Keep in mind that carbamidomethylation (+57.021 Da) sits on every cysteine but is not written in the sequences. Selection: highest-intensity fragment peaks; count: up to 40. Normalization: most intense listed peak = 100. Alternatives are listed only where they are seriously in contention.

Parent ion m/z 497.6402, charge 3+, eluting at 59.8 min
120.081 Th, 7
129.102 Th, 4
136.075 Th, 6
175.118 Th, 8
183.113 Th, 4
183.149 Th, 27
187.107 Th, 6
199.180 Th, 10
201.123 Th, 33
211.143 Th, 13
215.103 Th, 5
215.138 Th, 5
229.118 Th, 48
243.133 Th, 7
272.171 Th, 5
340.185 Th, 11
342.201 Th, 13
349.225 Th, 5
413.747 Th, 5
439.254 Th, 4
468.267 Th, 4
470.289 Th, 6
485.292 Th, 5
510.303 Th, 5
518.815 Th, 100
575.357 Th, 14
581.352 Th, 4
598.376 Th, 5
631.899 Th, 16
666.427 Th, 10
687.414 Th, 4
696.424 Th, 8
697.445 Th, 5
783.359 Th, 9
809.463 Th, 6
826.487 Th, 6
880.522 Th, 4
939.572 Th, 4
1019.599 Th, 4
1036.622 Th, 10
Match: VELIPLEVLGRPR, 99%
PTMs: none | Chemical formula: C68H119N19O18 | Calculated monoisotopic mass: 1489.8980 Da | Intensity explained: 86% | Protein match: magnesium chelatase (CHLH, B5Y3F4) | Position in protein: 1032-1044
Ion assignments:
120.081 Th, 7 (n/a)
129.102 Th, 4 (n/a)
136.075 Th, 6 (n/a)
175.118 Th, 8 (y1)
183.113 Th, 4 (n/a)
183.149 Th, 27 (IP-CO internal)
187.107 Th, 6 (n/a)
199.180 Th, 10 (n/a)
201.123 Th, 33 (a2)
211.143 Th, 13 (IP internal)
215.103 Th, 5 (n/a)
215.138 Th, 5 (EL-CO internal)
229.118 Th, 48 (b2)
243.133 Th, 7 (EL internal)
272.171 Th, 5 (y2)
340.185 Th, 11 (PLE internal)
342.201 Th, 13 (b3)
349.225 Th, 5 (y6^2)
413.747 Th, 5 (y7^2)
439.254 Th, 4 (PLEV internal)
468.267 Th, 4 (y4-NH3)
470.289 Th, 6 (y8^2)
485.292 Th, 5 (y4)
510.303 Th, 5 (y9-NH3^2)
518.815 Th, 100 (y9^2)
575.357 Th, 14 (y10^2)
581.352 Th, 4 (y5-NH3)
598.376 Th, 5 (y5)
631.899 Th, 16 (y11^2)
666.427 Th, 10 (n/a)
687.414 Th, 4 (y12-H2O^2)
696.424 Th, 8 (y12^2)
697.445 Th, 5 (y6)
783.359 Th, 9 (n/a)
809.463 Th, 6 (y7-NH3)
826.487 Th, 6 (y7)
880.522 Th, 4 (n/a)
939.572 Th, 4 (y8)
1019.599 Th, 4 (y9-NH3)
1036.622 Th, 10 (y9)

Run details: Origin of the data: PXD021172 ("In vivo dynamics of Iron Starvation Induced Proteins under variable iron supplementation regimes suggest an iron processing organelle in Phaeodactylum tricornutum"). The specimen is from Phaeodactylum tricornutum. Sample details: material: cells. For digestion, trypsin was used. For these measurements the instrument was Q Exactive Plus.